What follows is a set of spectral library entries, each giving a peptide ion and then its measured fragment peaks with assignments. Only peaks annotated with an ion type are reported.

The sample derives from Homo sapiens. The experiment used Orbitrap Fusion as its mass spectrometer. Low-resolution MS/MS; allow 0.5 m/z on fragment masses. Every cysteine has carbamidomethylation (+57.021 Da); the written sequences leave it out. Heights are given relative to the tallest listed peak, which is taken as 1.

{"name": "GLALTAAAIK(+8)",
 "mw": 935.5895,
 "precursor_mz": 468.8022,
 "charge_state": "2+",
 "mz": [143.1,155.1,171.1,242.1,268.2,339.2,355.2,410.2,459.9,481.3,564.3,582.3,766.4,767.3],
 "intensity": [1.000,0.703,0.516,0.210,0.415,0.142,0.549,0.138,0.263,0.153,0.133,0.201,0.253,0.119],
 "ion": ["a2","y1","b2","b3","y2","y3","b4","y4","prec-H2O²⁺","y5","y6-H2O","y6","y8","y8+i"]}
Match confidence: very high

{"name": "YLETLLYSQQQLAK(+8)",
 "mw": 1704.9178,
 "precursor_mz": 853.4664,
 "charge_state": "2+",
 "mz": [155.1,226.2,249.1,277.1,339.2,406.2,467.3,489.2,507.2,578.3,592.4,595.4,602.3,620.4,706.4,723.6,810.4,811.4,844.5,956.5,973.5,974.5,1086.6,1087.6,1199.6,1200.6,1300.7,1301.8,1429.7,1430.7],
 "intensity": [0.229,0.187,1.000,0.542,0.124,0.202,0.193,0.273,0.236,0.129,0.135,0.173,0.198,0.200,0.094,0.334,0.564,0.201,0.115,0.097,0.949,0.356,0.725,0.367,0.249,0.134,0.250,0.140,0.169,0.108],
 "ion": ["y1","y2","a2","b2","y3","b3","y4","b4-H2O","b4","y5-NH3","a5","y5","b5-H2O","b5","y6-NH3 or y12-H2O²⁺","y6","y7","y7+i","prec-H2O²⁺","y8-NH3","y8","y8+i","y9","y9+i","y10","y10+i","y11","y11+i","y12","y12+i"]}
Match confidence: very high

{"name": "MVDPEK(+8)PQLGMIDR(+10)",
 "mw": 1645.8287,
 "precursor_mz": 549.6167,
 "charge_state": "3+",
 "mz": [185.1,203.1,213.0,231.1,300.2,346.1,470.4,538.1,601.3,602.4,651.5,714.4,715.4,758.6,842.4,843.4,921.4,939.5,940.5,1075.6,1076.5,1204.6,1205.5],
 "intensity": [0.241,0.688,0.085,0.100,0.028,0.046,0.090,0.133,0.145,0.039,0.208,0.098,0.035,0.027,0.061,0.024,0.036,1.000,0.496,0.076,0.045,0.035,0.026],
 "ion": ["y1","a2","b2-H2O","b2","y2","b3","y8²⁺","y9²⁺","y5","y5+i","y11²⁺","y6","y6+i","y13²⁺","y7","y7+i","y8-H2O","y8","y8+i","y9","y9+i","y10","y10+i"]}
Match confidence: very high

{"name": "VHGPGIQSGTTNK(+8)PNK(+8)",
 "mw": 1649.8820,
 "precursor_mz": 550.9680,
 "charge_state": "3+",
 "mz": [137.1,155.1,209.1,237.1,251.1,281.2,345.4,349.2,366.2,448.2,502.3,518.2,561.3,562.3,616.3,679.6,689.4,708.3,717.4,818.4,875.5,876.4,945.4,962.5,963.5,1073.5,1090.5],
 "intensity": [0.621,0.298,0.273,1.000,0.171,0.246,0.170,0.235,0.605,0.411,0.209,0.231,0.641,0.283,0.192,0.141,0.163,0.550,0.336,0.189,0.357,0.158,0.136,0.569,0.221,0.177,0.163],
 "ion": ["y1-H2O","y1","a2","b2","y2-H2O","b6²⁺","b7²⁺","y3-NH3","y3","b5","y4","b11²⁺ or y15³⁺","b6","b6+i","y5","y13²⁺","b7","y14²⁺","y6","y7","y8","y8+i","y9-NH3","y9","y9+i","y10-NH3","y10"]}
Match confidence: very high

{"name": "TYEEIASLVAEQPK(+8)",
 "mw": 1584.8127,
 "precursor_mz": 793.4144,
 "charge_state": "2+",
 "mz": [136.1,155.1,234.1,237.1,252.2,265.1,362.2,363.2,380.3,394.1,395.1,495.2,505.2,509.2,523.2,524.2,580.3,581.3,679.4,680.3,879.5,880.5,950.5,951.5,1063.6,1064.5,1192.6,1193.6,1321.6,1322.6],
 "intensity": [0.178,0.081,0.074,1.000,0.333,0.427,0.140,0.199,0.092,0.218,0.073,0.058,0.067,0.103,0.174,0.077,0.261,0.134,0.191,0.093,0.294,0.168,0.427,0.276,0.180,0.090,0.109,0.094,0.118,0.108],
 "ion": ["immonium Y","y1","y2-H2O","a2","y2","b2","y3-H2O","y3-NH3","y3","b3","b3+i","a4","b4-H2O","y4","b4","b4+i","y5","y5+i","y6","y6+i","y8","y8+i","y9","y9+i","y10","y10+i","y11","y11+i","y12","y12+i"]}
Match confidence: very high